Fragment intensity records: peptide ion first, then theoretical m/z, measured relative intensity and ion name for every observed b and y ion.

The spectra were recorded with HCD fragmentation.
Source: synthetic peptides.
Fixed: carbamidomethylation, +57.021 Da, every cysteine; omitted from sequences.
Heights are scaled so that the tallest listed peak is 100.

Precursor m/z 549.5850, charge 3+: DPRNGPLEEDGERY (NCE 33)
[182.081, 13.0] <y1>
[213.087, 7.0] <b2>
[262.627, 2.0] <y4(2+)>
[270.630, 16.0] <b5(2+)>
[319.156, 100.0] <b6(2+)>
[320.140, 3.0] <y5(2+)>
[338.182, 17.0] <y2>
[369.188, 3.0] <b3>
[375.698, 28.0] <b7(2+)>
[440.220, 11.0] <b8(2+)>
[467.225, 7.0] <y3>
[483.231, 2.0] <b4>
[504.741, 3.0] <b9(2+)>
[524.246, 64.0] <y4>
[540.253, 30.0] <b5>
[554.251, 2.0] <y9(2+)>
[639.273, 50.0] <y5>
[717.834, 2.0] <y12(2+)>
[750.389, 9.0] <b7>
[768.316, 46.0] <y6>
[897.358, 27.0] <y7>
[1010.443, 6.0] <y8>

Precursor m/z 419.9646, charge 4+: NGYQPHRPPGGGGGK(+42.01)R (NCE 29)
[172.072, 1.0] <b2>
[173.116, 1.0] <y2(2+)>
[175.119, 11.0] <y1>
[201.627, 15.0] <y3(2+)>
[230.137, 17.0] <y4(2+)>
[258.648, 6.0] <y5(2+)>
[345.224, 13.0] <y2>
[349.156, 2.0] <b6(2+)>
[364.196, 5.0] <y8(2+)>
[373.204, 23.0] <y11(3+)>
[402.246, 23.0] <y3>
[405.555, 55.0] <y12(3+)>
[412.722, 13.0] <y9(2+)>
[459.267, 16.0] <y4>
[490.773, 25.0] <y10(2+)>
[502.596, 1.0] <y14(3+)>
[516.289, 5.0] <y5>
[521.603, 5.0] <y15(3+)>
[559.302, 41.0] <y11(2+)>
[573.310, 5.0] <y6>
[607.829, 100.0] <y12(2+)>
[630.332, 5.0] <y7>
[671.858, 6.0] <y13(2+)>
[727.385, 3.0] <y8>
[824.437, 8.0] <y9>

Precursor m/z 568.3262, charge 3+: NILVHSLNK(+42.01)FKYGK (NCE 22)
[228.134, 14.0] <b2>
[341.218, 5.0] <b3>
[440.287, 2.0] <b4>
[563.816, 3.0] <y9(2+)>
[632.346, 17.0] <y10(2+)>
[681.880, 20.0] <y11(2+)>
[738.422, 100.0] <y12(2+)>
[794.964, 4.0] <y13(2+)>

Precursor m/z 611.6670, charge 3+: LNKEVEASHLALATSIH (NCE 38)
[156.077, 100.0] <y1>
[228.134, 5.0] <b2>
[269.161, 11.0] <y2>
[356.193, 7.0] <y3>
[457.241, 7.0] <y4>
[485.272, 6.0] <b4>
[504.759, 6.0] <b9(2+)>
[528.278, 6.0] <y5>
[561.301, 3.0] <b10(2+)>
[584.340, 1.0] <b5>
[596.820, 4.0] <b11(2+)>
[641.362, 6.0] <y6>
[712.399, 9.0] <y7>
[825.483, 4.0] <y8>
[871.452, 2.0] <b8>
[962.542, 1.0] <y9>
[1008.511, 2.0] <b9>